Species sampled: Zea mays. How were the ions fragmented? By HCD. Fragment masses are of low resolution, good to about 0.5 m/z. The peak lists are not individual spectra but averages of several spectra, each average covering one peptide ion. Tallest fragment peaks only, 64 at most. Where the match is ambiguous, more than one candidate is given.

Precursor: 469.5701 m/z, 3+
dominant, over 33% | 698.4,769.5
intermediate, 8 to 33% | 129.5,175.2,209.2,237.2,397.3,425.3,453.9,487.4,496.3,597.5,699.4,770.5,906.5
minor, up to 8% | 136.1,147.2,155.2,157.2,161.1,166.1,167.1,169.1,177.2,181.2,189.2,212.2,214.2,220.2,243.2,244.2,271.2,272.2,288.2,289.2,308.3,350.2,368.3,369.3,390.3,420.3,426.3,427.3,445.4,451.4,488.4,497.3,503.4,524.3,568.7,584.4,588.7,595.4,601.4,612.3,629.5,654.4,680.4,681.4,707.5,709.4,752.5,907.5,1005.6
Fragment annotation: {"175.2": "y1 +R", "289.2": "y2 +N", "390.3": "y3 +T", "487.4": "y4 +P", "244.2": "y4++", "601.4": "y5 +N", "698.4": "y6 +P", "769.5": "y7 +A", "906.5": "y8 +H", "453.9": "y8++", "1005.6": "y9 +V", "503.4": "y9++", "597.5": "y11++ +GM", "214.2": "b3 +GGV", "709.4": "b8", "157.2": "y1-H2O", "272.2": "y2-NH3", "584.4": "y5-NH3", "680.4": "y6-H2O", "752.5": "y7-NH3", "488.4": "y4 iso1", "699.4": "y6 iso1", "770.5": "y7 iso1", "907.5": "y8 iso1"}
Ranking:
* GGVGMVHAPNPTNR - 99%
PTMs: none | Formula: C58H95N21O18S | Theoretical neutral mass: 1405.6885 Da | Bonds covered: 10 of 13